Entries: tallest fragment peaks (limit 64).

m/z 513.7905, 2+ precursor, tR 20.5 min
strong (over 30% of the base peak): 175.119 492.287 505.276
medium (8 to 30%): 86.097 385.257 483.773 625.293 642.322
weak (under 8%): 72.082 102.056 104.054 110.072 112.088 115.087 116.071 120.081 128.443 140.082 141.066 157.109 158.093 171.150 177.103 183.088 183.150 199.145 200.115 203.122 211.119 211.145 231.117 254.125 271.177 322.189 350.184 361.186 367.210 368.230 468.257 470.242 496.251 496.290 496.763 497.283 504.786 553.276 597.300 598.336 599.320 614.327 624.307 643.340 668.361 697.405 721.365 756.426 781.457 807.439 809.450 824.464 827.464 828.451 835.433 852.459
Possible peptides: {"[Carbamyl]-RALEEPIR": 0.90}
Modified residues: carbamylation on the N-terminus
Theoretical neutral mass: 1025.5618 Da
Matched intensity: 64%
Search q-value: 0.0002
Source protein: Chaperonin GroEL (groEL, A0A0S4KTZ1)
Observed mass: 1025.566 Da
Peak labels:
175.119 → y1
385.257 → y3
643.340 → y5
756.426 → y6
827.464 → y7
200.115 → b1
642.322 → b5
852.459 → b7
157.109 → y1-18
158.093 → y1-17
271.177 → y2-17
368.230 → y3-17
496.290 → y4-18
809.450 → y7-18
254.125 → b2-17
367.210 → b3-17
496.251 → b4-17
624.307 → b5-18
625.293 → b5-17
721.365 → b6-18
361.186 → b6-18^2
835.433 → b7-17
614.327 → a5
824.464 → a7
504.786 → p-18^2
505.276 → p-17^2
183.150 → int(PI-28)
211.145 → int(PI)
86.097 → immonium L/I
102.056 → immonium E
112.088 → immonium R-17

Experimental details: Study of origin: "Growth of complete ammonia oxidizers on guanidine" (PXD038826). Sampled organism(s): Candidatus Nitrospira inopinata. Digestion enzyme: trypsin. Spectra were recorded on Q Exactive HF using HCD fragmentation.